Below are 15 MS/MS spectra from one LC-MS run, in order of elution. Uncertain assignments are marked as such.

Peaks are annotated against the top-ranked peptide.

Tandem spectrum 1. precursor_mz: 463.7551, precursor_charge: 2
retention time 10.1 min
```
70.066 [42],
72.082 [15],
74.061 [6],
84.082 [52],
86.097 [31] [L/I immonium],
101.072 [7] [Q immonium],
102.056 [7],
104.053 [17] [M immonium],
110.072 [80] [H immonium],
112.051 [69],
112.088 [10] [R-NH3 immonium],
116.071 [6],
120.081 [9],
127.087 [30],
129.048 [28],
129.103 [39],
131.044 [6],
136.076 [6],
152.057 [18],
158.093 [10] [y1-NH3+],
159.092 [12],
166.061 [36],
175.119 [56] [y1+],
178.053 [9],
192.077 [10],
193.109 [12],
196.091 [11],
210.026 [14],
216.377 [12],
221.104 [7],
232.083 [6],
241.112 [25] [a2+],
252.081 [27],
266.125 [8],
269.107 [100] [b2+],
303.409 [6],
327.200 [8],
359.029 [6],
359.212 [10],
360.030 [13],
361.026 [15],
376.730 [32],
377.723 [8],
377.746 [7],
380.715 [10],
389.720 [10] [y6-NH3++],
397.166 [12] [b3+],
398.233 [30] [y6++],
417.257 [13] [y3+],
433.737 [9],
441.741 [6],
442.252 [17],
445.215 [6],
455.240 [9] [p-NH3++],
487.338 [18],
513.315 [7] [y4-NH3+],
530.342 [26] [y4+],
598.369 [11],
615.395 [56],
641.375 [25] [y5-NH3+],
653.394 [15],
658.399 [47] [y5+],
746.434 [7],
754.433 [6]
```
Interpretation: MHQLAK[Carbamyl]R
Posterior probability: 0.90
Error: +4.4 ppm
Neutral mass: 925.496 Da

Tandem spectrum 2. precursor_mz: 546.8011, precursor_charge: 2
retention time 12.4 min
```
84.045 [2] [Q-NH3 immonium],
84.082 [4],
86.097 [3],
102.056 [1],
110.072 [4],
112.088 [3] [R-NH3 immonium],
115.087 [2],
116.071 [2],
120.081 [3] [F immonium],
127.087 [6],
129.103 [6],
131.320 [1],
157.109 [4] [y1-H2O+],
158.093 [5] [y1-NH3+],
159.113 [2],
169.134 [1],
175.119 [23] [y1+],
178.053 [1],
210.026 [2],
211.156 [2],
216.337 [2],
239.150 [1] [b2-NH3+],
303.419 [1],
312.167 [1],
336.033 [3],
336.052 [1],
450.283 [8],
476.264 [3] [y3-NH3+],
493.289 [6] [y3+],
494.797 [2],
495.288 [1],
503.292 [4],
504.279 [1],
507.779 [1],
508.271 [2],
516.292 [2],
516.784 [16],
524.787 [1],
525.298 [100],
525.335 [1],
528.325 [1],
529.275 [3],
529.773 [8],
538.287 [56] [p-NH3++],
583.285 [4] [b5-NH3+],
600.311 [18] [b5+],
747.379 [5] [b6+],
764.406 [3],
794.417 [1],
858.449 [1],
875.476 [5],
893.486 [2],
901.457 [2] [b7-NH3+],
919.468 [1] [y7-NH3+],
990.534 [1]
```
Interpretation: RVQTDFK[Carbamyl]R
Posterior probability: 0.40
Neutral mass: 1091.588 Da

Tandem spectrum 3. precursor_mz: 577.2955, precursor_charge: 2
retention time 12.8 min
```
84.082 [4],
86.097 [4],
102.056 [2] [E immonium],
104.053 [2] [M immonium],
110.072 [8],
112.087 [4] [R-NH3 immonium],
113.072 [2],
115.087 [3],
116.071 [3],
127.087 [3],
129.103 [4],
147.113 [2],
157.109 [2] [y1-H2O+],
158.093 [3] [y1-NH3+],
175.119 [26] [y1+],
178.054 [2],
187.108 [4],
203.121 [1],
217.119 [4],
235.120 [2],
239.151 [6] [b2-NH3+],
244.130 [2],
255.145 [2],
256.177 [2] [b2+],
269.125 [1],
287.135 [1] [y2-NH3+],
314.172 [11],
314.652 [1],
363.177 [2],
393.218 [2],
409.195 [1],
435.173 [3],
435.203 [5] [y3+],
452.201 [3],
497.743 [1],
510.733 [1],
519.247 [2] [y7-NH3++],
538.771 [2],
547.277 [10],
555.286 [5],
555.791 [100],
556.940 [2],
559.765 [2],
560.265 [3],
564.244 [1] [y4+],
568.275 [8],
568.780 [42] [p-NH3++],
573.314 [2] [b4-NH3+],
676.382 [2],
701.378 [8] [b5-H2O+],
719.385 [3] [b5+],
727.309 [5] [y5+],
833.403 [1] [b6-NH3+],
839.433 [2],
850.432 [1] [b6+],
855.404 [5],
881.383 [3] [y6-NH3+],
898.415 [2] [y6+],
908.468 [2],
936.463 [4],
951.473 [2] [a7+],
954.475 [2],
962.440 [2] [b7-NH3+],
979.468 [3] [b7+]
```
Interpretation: VRK[Carbamyl]YEMER
Posterior probability: 0.90
Error: +4.7 ppm
Neutral mass: 1152.576 Da

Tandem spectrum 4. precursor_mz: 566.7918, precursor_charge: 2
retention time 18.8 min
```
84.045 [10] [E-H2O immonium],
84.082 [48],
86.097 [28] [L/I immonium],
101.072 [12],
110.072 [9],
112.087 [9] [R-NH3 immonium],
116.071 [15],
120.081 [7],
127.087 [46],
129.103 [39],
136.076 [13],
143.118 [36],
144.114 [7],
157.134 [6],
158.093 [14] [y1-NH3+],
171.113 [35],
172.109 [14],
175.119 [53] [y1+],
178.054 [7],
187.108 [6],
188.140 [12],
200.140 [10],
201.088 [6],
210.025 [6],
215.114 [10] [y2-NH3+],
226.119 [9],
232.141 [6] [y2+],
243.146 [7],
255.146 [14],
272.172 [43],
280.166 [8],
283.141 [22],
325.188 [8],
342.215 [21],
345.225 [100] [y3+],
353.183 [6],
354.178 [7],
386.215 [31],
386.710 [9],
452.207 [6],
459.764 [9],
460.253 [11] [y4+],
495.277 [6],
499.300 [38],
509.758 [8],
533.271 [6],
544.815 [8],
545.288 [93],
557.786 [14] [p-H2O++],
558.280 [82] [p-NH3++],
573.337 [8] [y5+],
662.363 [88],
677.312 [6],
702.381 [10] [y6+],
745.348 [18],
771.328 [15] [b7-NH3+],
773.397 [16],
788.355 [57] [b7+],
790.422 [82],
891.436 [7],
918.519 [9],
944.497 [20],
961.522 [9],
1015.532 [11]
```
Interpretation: [Carbamyl]-SSGREIDIGR
Posterior probability: 0.75
Neutral mass: 1131.569 Da

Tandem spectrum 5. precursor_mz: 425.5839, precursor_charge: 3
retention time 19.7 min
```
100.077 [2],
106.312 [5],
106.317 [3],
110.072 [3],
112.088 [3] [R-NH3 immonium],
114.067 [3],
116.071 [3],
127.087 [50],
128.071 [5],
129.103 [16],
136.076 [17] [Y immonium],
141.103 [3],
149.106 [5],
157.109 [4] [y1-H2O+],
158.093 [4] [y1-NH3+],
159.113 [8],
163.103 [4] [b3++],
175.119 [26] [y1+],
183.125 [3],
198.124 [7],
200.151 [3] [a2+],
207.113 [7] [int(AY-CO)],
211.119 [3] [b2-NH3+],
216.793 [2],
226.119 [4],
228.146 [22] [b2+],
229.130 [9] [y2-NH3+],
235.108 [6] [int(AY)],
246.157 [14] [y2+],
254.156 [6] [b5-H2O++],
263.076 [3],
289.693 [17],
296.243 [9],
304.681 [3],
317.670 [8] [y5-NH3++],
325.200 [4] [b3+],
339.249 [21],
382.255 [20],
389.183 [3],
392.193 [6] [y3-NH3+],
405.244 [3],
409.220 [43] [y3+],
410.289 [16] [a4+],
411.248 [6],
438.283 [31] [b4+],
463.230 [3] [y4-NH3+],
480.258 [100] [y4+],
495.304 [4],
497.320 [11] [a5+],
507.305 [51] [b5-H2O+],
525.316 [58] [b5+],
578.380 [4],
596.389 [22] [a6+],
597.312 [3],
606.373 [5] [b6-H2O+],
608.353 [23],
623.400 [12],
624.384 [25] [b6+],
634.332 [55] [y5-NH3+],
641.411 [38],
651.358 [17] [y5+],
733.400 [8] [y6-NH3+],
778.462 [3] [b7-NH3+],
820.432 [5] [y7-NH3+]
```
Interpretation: RAPLSVK[Carbamyl]AYAR
Posterior probability: 0.90
Error: +3.4 ppm
Neutral mass: 1273.730 Da

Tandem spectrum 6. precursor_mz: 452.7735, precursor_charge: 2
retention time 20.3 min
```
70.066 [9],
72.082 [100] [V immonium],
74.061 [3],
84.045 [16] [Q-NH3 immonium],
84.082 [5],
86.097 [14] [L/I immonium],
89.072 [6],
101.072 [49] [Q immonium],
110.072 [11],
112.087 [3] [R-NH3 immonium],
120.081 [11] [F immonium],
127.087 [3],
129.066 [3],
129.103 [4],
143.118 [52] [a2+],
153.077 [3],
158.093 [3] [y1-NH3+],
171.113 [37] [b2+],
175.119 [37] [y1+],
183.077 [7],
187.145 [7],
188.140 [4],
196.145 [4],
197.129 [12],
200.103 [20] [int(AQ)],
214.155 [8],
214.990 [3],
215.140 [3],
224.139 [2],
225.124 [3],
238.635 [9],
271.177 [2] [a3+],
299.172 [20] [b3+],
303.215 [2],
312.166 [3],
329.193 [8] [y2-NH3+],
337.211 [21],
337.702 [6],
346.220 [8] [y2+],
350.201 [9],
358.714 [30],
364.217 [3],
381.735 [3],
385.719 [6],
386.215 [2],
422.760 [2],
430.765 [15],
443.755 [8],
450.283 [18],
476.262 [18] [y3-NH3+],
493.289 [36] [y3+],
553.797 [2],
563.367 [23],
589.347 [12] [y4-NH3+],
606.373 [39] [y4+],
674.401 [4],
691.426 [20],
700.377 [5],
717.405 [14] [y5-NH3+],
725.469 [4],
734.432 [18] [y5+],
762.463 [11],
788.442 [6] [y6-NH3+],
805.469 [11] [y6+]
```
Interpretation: VAQIFK[Carbamyl]R
Posterior probability: 0.90
Error: +3.8 ppm
Neutral mass: 903.532 Da

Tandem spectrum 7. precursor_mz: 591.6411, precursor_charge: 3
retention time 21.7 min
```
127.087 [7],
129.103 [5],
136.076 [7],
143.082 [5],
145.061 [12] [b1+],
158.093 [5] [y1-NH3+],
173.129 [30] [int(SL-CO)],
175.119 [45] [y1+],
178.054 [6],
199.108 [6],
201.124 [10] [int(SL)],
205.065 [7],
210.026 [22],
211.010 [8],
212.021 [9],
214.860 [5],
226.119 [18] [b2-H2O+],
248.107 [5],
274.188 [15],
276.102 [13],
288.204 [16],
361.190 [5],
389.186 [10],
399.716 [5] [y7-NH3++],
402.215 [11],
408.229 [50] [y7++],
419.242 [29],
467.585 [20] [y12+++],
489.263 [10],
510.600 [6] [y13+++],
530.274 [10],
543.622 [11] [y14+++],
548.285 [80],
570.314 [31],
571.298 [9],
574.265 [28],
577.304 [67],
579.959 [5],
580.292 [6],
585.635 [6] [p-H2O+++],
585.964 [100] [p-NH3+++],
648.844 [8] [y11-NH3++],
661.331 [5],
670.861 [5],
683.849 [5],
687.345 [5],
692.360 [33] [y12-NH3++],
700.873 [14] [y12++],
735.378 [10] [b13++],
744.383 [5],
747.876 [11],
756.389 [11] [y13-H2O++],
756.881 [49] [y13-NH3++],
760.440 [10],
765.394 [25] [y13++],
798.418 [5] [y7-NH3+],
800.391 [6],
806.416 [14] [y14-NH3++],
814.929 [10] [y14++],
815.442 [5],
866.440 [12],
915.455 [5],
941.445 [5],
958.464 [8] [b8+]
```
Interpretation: [Carbamyl]-TVESLNRDNAGLRER
Posterior probability: 0.40
Neutral mass: 1771.901 Da

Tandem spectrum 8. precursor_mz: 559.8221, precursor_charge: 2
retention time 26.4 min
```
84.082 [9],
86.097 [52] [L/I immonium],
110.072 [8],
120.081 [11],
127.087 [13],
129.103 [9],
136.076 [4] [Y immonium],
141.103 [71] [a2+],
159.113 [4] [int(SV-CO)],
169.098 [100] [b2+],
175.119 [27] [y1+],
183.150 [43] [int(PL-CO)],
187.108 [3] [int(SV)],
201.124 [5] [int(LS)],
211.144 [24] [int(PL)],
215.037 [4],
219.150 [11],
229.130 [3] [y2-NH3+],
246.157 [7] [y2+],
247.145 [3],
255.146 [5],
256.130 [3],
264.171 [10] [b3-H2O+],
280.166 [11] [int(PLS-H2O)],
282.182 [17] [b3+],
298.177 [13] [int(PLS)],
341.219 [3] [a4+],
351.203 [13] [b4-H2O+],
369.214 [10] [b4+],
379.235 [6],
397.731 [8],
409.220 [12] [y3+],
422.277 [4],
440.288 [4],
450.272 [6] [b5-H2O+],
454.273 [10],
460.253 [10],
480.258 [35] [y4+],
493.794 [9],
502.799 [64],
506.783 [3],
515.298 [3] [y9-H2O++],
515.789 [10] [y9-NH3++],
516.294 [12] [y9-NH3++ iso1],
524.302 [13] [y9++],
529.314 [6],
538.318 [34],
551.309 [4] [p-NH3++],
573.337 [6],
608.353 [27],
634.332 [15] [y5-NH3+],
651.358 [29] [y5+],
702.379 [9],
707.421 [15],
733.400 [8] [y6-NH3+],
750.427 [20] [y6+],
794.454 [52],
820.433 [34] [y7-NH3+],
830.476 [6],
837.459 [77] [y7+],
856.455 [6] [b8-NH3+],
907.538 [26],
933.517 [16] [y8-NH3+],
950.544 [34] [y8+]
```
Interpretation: APLSVK[Carbamyl]AYAR
Posterior probability: 0.90
Error: +4.7 ppm
Neutral mass: 1117.630 Da

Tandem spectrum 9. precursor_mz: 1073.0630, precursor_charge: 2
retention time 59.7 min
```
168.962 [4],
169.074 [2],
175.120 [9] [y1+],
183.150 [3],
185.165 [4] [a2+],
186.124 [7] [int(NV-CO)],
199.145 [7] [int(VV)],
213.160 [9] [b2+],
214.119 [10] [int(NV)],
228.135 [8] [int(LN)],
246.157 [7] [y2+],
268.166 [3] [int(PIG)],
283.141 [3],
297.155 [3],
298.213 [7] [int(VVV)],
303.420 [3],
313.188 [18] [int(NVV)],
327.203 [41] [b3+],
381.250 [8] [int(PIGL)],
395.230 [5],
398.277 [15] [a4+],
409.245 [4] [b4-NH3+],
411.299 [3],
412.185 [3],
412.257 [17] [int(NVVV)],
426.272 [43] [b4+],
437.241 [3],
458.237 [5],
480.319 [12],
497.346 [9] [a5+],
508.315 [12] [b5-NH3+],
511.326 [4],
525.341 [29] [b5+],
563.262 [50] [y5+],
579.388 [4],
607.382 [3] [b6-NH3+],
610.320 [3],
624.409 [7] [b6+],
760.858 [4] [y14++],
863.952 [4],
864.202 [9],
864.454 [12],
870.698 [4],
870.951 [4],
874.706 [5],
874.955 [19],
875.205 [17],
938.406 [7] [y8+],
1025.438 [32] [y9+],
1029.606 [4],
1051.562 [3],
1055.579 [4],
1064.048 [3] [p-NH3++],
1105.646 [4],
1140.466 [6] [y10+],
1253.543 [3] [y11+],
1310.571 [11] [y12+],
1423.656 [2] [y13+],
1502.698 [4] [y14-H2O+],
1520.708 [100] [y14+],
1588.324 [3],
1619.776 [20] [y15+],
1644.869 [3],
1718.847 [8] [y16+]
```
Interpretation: VLNVVVPIGLDSPYDGMEAR via the M+1 peak
Posterior probability: 0.99
Neutral mass: 2144.111 Da (M+1 peak)

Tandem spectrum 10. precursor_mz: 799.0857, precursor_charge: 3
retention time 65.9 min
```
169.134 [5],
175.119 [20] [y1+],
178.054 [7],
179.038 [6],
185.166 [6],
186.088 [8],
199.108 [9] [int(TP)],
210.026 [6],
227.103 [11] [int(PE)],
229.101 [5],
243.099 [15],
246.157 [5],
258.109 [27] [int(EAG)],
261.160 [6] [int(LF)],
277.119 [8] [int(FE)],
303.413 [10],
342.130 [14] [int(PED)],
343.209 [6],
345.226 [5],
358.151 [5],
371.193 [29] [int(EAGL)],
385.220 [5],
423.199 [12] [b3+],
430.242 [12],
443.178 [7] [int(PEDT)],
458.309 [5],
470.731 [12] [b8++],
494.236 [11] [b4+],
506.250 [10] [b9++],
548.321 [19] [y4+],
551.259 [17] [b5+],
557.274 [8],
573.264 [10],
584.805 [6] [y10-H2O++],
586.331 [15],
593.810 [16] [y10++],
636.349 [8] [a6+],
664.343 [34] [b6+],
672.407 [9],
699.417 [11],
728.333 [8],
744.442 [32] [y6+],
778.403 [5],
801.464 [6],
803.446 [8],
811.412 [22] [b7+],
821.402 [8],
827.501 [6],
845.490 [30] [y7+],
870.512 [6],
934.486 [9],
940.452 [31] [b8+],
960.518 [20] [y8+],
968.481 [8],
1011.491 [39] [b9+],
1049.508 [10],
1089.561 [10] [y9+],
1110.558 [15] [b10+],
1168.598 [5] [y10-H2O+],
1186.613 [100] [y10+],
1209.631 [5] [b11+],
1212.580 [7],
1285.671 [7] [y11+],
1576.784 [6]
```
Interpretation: [Carbamyl]-LHEAGLFEAVVPEDTPVPLYR
Posterior probability: 0.85
Error: +5.6 ppm
Neutral mass: 2394.235 Da

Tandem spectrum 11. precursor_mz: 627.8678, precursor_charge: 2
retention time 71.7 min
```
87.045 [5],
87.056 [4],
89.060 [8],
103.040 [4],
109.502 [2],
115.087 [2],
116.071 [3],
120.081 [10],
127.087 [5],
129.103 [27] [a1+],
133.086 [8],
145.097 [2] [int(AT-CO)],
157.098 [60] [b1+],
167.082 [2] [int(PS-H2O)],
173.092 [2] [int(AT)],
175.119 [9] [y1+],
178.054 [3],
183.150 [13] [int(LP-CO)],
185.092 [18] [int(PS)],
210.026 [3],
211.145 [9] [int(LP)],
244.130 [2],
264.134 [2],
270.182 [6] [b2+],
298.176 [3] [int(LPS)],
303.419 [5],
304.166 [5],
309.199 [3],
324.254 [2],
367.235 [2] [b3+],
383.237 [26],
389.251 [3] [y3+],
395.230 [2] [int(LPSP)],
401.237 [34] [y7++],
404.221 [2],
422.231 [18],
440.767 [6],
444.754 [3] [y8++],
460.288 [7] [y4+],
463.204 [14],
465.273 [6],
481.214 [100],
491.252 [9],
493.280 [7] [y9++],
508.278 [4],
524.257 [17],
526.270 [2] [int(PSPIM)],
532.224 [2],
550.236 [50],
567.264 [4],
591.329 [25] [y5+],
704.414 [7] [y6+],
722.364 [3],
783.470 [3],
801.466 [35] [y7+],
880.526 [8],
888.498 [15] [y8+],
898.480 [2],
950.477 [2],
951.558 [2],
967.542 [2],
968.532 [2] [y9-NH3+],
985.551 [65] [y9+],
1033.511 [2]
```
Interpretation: [Carbamyl]-LLPSPIMATLR
Posterior probability: 0.90
Error: +3.6 ppm
Neutral mass: 1253.721 Da

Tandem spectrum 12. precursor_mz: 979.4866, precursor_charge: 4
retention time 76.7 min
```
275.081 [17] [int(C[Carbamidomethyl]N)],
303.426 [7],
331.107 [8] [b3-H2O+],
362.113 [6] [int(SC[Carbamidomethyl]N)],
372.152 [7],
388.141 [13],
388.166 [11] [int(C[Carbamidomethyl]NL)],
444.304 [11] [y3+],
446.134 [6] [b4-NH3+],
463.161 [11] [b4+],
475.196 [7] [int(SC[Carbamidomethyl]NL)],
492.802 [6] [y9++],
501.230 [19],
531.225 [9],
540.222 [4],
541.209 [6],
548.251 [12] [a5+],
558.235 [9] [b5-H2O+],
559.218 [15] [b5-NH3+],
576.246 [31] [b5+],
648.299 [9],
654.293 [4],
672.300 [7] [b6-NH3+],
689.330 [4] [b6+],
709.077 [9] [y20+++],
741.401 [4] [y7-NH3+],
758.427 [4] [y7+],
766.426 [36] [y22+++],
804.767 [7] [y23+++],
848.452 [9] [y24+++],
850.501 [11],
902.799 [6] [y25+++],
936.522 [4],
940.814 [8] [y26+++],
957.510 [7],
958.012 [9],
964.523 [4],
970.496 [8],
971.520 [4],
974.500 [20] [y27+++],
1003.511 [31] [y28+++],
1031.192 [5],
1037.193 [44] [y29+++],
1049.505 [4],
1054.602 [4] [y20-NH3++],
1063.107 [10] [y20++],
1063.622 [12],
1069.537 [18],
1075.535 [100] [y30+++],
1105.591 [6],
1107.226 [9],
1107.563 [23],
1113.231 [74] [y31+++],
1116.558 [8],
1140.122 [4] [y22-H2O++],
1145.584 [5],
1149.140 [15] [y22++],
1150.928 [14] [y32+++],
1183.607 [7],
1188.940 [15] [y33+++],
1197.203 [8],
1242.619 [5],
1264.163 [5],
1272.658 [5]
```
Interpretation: TSC[Carbamidomethyl]NLIDTSTNYMDGDSERLVGSVLAELIAAGDLRR via the M+2 peak
Posterior probability: 0.85
Neutral mass: 3913.917 Da (M+2 peak)

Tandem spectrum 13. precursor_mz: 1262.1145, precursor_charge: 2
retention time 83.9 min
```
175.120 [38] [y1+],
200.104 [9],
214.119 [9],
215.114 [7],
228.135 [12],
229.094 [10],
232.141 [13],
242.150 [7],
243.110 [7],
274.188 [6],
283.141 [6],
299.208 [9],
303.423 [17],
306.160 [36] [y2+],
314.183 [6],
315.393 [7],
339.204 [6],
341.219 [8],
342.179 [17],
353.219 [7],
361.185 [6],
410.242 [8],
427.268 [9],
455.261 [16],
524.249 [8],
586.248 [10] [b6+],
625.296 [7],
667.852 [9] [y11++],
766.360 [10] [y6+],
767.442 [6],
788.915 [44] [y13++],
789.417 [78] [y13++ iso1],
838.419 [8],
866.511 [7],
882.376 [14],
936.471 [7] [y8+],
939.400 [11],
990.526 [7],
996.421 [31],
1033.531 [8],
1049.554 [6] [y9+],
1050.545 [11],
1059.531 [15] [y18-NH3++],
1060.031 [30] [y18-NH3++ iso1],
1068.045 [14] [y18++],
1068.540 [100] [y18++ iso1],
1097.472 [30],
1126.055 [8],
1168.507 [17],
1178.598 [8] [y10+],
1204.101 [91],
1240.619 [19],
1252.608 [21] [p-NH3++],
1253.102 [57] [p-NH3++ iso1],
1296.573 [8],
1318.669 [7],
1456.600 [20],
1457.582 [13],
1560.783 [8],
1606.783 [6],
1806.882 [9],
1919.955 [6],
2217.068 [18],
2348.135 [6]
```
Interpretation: DVGDQALMDLERELGISLMEMR via the M+2 peak
Posterior probability: 0.90
Neutral mass: 2522.214 Da (M+2 peak)

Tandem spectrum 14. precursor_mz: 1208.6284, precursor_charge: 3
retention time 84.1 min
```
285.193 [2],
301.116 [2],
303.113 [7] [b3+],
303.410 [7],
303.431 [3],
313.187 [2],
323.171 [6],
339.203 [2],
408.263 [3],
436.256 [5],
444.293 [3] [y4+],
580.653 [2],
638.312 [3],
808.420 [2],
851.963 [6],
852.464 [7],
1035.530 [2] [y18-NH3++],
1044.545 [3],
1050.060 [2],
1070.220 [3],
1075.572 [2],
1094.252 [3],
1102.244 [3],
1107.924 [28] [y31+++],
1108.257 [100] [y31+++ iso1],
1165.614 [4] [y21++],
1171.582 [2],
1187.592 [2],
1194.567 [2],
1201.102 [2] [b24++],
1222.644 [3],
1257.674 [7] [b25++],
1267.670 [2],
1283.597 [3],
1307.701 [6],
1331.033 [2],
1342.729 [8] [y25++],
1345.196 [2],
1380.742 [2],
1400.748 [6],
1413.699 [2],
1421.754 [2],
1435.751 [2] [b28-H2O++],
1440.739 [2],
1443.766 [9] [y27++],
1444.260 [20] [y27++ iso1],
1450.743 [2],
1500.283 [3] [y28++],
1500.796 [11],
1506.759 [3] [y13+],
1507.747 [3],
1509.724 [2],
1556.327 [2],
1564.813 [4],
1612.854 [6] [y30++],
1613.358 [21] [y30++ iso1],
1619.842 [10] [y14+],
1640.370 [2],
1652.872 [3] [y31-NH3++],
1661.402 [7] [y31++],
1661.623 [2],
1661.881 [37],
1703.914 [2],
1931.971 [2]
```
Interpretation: [Carbamyl]-GMAPPQISDAVALATARPVDLGPELSWTYELGVR
Posterior probability: 0.30
Neutral mass: 3622.863 Da

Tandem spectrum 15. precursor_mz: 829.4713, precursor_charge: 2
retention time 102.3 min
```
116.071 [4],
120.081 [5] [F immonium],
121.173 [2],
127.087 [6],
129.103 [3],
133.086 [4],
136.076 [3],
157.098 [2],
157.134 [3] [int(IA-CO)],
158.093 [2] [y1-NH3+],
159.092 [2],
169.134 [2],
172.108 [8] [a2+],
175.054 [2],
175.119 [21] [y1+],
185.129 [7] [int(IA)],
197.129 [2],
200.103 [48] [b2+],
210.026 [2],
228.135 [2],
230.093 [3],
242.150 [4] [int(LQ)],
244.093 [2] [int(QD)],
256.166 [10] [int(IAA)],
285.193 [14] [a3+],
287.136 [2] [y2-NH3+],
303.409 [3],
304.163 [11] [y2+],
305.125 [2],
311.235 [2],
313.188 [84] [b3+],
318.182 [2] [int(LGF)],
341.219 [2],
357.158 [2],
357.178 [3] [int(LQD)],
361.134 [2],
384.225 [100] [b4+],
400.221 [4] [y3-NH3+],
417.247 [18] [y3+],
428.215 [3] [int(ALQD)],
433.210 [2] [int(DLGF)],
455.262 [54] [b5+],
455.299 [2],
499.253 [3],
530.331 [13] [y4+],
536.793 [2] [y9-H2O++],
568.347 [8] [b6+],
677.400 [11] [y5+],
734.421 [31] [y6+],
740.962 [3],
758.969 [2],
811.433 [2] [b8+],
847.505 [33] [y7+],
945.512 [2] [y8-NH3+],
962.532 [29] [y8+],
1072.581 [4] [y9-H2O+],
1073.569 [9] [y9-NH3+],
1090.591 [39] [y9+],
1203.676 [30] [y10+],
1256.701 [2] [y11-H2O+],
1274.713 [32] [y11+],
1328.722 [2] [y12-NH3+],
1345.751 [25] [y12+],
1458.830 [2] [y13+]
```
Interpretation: [Carbamyl]-GVIAALQDLGFIIER
Posterior probability: 0.90
Error: +4.9 ppm
Neutral mass: 1656.928 Da

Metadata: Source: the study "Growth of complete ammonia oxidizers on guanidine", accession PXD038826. Sample species: Candidatus Nitrospira inopinata. Digestion was done with trypsin. These are HCD spectra acquired on Q Exactive HF.